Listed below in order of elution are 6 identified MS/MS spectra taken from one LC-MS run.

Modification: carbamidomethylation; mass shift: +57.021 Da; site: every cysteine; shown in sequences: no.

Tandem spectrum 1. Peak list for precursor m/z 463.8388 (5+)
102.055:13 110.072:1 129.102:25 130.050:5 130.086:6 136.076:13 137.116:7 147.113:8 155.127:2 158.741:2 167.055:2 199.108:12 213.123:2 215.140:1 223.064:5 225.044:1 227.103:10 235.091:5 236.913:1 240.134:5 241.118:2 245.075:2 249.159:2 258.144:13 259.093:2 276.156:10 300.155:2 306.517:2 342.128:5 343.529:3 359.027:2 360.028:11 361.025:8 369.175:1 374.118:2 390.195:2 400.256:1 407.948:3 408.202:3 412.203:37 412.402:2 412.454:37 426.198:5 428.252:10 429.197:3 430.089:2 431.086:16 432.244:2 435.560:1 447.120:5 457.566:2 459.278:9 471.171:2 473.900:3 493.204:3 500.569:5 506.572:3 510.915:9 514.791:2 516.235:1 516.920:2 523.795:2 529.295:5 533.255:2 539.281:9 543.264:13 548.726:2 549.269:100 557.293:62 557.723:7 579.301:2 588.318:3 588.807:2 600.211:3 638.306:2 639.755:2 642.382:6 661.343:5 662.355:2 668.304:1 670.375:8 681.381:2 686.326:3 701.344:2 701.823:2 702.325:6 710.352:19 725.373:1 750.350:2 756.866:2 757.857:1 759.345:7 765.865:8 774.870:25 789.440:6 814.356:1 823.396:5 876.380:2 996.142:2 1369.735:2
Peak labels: 147.11 = y1 +K | 276.16 = y2 +E | 533.26 = y4 +QE | 661.34 = y5 +K | 789.44 = y6 +K | 459.28 = y7(2+) +K | 306.52 = y7(3+) | 523.80 = y8(2+) +E | 588.32 = y9(2+) +E | 435.56 = y10(3+) +E | 710.35 = y11(2+) +D | 473.90 = y11(3+) | 774.87 = y12(2+) +E | 516.92 = y12(3+) | 823.40 = y13(2+) +P | 549.27 = y13(3+) | 258.14 = b2 +KE | 428.25 = b4 +GL | 557.29 = b5 +E | 670.38 = b6 +L | 129.10 = y1-18 | 130.09 = y1-17 | 516.24 = y4-17 | 514.79 = y8-18(2+) | 579.30 = y9-18(2+) | 701.34 = y11-18(2+) | 765.87 = y12-18(2+) | 240.13 = b2-18 | 241.12 = b2-17 | 539.28 = b5-18 | 400.26 = a4 | 529.30 = a5 | 642.38 = a6 | 199.11 = int(PE-28) | 227.10 = int(PE) | 245.08 = int(ED) | 259.09 = int(EE) | 300.16 = int(EGL) | 342.13 = int(PED) | 374.12 = int(EDE) | 429.20 = int(EGLE) | 471.17 = int(PEDE) | 600.21 = int(PEDEE) | 102.06 = immonium E
Possible sequences:
1) KEGLELPEDEEEKKKQEEK (prob. 0.99)

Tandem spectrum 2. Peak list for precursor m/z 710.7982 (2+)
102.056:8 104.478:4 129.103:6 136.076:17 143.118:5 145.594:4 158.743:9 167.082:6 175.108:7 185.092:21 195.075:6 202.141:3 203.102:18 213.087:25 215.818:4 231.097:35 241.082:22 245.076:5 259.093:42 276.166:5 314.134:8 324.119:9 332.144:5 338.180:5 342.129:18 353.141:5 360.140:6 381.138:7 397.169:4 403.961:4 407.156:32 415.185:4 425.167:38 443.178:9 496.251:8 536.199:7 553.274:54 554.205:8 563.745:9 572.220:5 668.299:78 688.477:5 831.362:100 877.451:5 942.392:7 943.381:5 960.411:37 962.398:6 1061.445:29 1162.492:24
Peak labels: 276.17 = y2 +TR | 496.25 = y4 +GY | 553.27 = y5 +G | 668.30 = y6 +D | 831.36 = y7 +Y | 960.41 = y8 +E | 1061.45 = y9 +T | 1162.49 = y10 +T | 259.09 = b2 +EE | 360.14 = b3 +T | 942.39 = y8-18 | 943.38 = y8-17 | 241.08 = b2-18 | 342.13 = b3-18 | 443.18 = b4-18 | 572.22 = b5-18 | 102.06 = a1 | 231.10 = a2 | 332.14 = a3 | 175.11 = int(TT-28) | 185.09 = int(TT-18) | 203.10 = int(TT) | 136.08 = immonium Y
Possible sequences:
1) EETTEYDGGYTR (prob. 0.99)

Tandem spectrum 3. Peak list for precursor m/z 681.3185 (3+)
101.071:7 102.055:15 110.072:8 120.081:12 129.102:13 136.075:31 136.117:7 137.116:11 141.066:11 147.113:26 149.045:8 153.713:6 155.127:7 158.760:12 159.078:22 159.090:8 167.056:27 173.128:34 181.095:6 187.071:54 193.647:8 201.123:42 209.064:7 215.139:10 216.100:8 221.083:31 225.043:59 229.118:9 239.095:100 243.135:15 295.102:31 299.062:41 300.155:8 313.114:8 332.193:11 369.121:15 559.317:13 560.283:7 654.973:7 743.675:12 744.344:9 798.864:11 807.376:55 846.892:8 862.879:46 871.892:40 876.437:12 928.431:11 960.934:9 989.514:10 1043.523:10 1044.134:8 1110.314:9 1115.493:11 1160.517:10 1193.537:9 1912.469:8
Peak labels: 147.11 = y1 +K | 332.19 = y3 +GQ | 559.32 = y5 +VQ | 876.44 = y8 +TTD | 989.51 = y9 +I | 807.38 = y15(2+) | 871.89 = y16(2+) +E | 928.43 = y17(2+) +I | 187.07 = b2 +GE | 300.16 = b3 +I | 129.10 = y1-18 | 798.86 = y15-17(2+) | 862.88 = y16-18(2+) | 159.08 = a2 | 101.07 = immonium Q | 102.06 = immonium E | 110.07 = immonium H
Possible sequences:
1) GEIEDGEADHITTDVQGQK (prob. 0.90)

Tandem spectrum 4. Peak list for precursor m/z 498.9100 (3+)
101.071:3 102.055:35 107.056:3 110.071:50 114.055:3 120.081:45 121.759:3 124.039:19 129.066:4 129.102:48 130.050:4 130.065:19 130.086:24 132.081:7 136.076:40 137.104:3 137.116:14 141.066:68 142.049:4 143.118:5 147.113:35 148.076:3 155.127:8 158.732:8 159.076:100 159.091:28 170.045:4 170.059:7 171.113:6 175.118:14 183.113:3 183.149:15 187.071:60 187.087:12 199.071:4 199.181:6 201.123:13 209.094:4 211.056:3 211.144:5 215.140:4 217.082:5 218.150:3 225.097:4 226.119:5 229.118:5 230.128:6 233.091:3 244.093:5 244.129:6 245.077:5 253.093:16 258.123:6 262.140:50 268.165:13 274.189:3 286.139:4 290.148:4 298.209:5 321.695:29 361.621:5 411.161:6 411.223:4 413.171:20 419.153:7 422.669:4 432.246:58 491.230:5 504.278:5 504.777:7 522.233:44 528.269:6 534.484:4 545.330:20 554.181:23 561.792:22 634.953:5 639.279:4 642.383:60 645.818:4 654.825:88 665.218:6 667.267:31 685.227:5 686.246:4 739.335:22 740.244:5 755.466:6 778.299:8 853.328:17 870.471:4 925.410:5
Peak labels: 147.11 = y1 +K | 262.14 = y2 +D | 432.25 = y4 +GI | 545.33 = y5 +I | 642.38 = y6 +P | 321.70 = y6(2+) | 755.47 = y7 +I | 504.28 = y9(2+) +HD | 561.79 = y10(2+) +D | 654.83 = y12(2+) +GE | 187.07 = b2 +GE | 244.09 = b3 +G | 740.24 = b7 | 853.33 = b8 +I | 129.10 = y1-18 | 130.09 = y1-17 | 244.13 = y2-18 | 645.82 = y12-18(2+) | 361.62 = b7-18(2+) | 159.08 = a2 | 143.12 = int(IG-28) | 171.11 = int(IG) | 183.15 = int(IP-28) | 201.12 = int(DI-28) | 211.14 = int(IP) | 217.08 = int(ED-28) | 225.10 = int(DH-28) | 229.12 = int(DI) | 245.08 = int(ED) | 253.09 = int(DH) | 268.17 = int(PIG) | 286.14 = int(GID) | 102.06 = immonium E | 110.07 = immonium H
Possible sequences:
1) GEGEDHDIPIGIDK (prob. 0.99)

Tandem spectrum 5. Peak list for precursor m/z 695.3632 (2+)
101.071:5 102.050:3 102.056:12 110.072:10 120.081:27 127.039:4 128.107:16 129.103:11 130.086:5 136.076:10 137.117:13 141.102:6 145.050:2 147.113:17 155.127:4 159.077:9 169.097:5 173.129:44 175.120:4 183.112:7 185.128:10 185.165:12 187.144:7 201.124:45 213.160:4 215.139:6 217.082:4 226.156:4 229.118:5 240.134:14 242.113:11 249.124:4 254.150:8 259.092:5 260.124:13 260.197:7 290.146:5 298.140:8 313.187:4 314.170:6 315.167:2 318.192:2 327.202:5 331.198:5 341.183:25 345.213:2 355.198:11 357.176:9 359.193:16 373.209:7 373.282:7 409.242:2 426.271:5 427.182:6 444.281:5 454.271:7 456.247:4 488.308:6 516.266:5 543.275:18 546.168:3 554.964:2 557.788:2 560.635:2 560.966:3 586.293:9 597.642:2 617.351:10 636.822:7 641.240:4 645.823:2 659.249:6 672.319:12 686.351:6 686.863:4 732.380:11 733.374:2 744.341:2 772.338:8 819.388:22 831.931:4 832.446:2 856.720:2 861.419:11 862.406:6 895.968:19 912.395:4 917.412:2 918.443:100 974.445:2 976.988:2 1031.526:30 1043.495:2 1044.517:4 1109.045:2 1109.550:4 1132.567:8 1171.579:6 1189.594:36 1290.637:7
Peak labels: 147.11 = y1 +K | 260.20 = y2 +I | 373.28 = y3 +L | 488.31 = y4 +D | 617.35 = y5 +E | 732.38 = y6 +D | 861.42 = y7 +E | 918.44 = y8 +G | 1031.53 = y9 +I | 516.27 = y9(2+) | 1132.57 = y10 +T | 1189.59 = y11 +G | 1290.64 = y12 +T | 645.82 = y12(2+) | 201.12 = b2 +VT | 359.19 = b4 +GT | 129.10 = y1-18 | 130.09 = y1-17 | 557.79 = y10-18(2+) | 1171.58 = y11-18 | 586.29 = y11-18(2+) | 636.82 = y12-18(2+) | 183.11 = b2-18 | 240.13 = b3-18 | 341.18 = b4-18 | 454.27 = b5-18 | 173.13 = a2 | 331.20 = a4 | 686.35 = prec-18(2+) | 159.08 = int(TG) | 187.14 = int(TI-28) | 215.14 = int(TI) | 229.12 = int(DL) | 242.11 = int(TGT-18) | 260.12 = int(TGT) | 373.21 = int(TGTI) | 102.06 = immonium E
Possible sequences:
1) VTGTIGEDEDLIK (prob. 0.99)

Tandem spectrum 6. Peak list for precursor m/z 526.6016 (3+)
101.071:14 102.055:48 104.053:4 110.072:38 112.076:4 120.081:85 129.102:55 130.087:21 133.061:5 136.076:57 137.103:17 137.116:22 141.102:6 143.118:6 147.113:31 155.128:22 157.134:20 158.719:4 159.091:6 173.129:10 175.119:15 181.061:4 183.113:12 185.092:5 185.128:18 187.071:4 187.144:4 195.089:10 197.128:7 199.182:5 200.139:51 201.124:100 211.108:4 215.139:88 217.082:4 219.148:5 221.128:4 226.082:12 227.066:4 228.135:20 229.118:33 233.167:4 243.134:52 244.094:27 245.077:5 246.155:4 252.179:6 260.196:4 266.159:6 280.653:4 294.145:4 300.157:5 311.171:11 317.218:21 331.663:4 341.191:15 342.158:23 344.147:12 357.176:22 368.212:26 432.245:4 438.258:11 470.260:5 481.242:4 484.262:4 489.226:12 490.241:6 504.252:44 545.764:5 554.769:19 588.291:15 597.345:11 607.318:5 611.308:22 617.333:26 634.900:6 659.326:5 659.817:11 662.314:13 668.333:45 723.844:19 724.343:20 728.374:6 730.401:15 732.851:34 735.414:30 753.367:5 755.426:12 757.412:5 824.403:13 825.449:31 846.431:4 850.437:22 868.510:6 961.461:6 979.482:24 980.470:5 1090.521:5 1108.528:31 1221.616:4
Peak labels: 147.11 = y1 +K | 260.20 = y2 +L | 317.22 = y3 +G | 432.25 = y4 +D | 735.41 = y6 +FR | 368.21 = y6(2+) | 850.44 = y7 +D | 979.48 = y8 +E | 490.24 = y8(2+) | 1108.53 = y9 +E | 554.77 = y9(2+) | 1221.62 = y10 +I | 611.31 = y10(2+) | 668.33 = y11(2+) +N | 732.85 = y12(2+) +E | 243.13 = b2 +IE | 357.18 = b3 +N | 470.26 = b4 +I | 129.10 = y1-18 | 130.09 = y1-17 | 481.24 = y8-18(2+) | 1090.52 = y9-18 | 545.76 = y9-18(2+) | 659.33 = y11-18(2+) | 659.82 = y11-17(2+) | 723.84 = y12-18(2+) | 724.34 = y12-17(2+) | 215.14 = a2 | 102.06 = immonium E | 120.08 = immonium F
Possible sequences:
1) IENIEEDFRDGLK (prob. 0.99)

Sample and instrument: The analysed material came from Homo sapiens. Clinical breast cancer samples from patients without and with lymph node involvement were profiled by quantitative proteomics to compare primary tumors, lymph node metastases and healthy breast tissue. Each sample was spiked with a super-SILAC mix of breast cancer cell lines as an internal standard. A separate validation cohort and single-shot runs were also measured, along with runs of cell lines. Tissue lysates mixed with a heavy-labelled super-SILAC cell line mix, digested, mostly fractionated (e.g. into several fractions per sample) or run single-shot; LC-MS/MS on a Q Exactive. The fragments were produced by HCD.